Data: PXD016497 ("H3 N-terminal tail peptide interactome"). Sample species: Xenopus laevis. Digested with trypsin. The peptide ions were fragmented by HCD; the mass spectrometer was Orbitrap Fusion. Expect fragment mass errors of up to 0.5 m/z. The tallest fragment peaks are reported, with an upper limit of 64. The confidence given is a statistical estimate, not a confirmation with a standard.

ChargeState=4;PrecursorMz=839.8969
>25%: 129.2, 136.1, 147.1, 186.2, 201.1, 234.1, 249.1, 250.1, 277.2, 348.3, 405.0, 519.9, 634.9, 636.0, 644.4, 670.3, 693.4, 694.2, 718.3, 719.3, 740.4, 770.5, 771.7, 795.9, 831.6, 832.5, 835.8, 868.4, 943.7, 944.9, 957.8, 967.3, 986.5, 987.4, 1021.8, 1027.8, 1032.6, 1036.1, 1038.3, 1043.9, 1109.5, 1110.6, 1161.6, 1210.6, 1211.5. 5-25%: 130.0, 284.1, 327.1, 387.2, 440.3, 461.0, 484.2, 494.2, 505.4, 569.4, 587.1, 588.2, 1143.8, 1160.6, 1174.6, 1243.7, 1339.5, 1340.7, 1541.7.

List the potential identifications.
LYAMHQEGNKNVGFDIEAETAAVKDMMESK, very high

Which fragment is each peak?
precursor-18^4 at 835.8, y1-18 at 129.2, y18^2 at 986.5, y28^3 at 1027.8, y14^2 at 770.5, y7 at 868.4, a2 at 249.1, y2 at 234.1, imm. Y at 136.1, b2 at 277.2, y17^2 at 957.8, y8 at 967.3, y1 at 147.1, y12^2 at 670.3, y19^2 at 1036.1, b3 at 348.3, y9^2 at 519.9, y11 at 1210.6, b12^2 at 693.4, y6 at 740.4, y10 at 1109.5, y11 13C at 1211.5, a5 at 588.2, y8^2 at 484.2, y12 at 1339.5, y4 at 494.2, b10^2 at 587.1

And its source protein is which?
T-complex protein 1 subunit theta (cct8.L, A0A8J0UAE2), residues 467 to 496; it is shared, with other genes numbering 1.

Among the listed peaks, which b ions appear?
b2, b3, b10 and b12.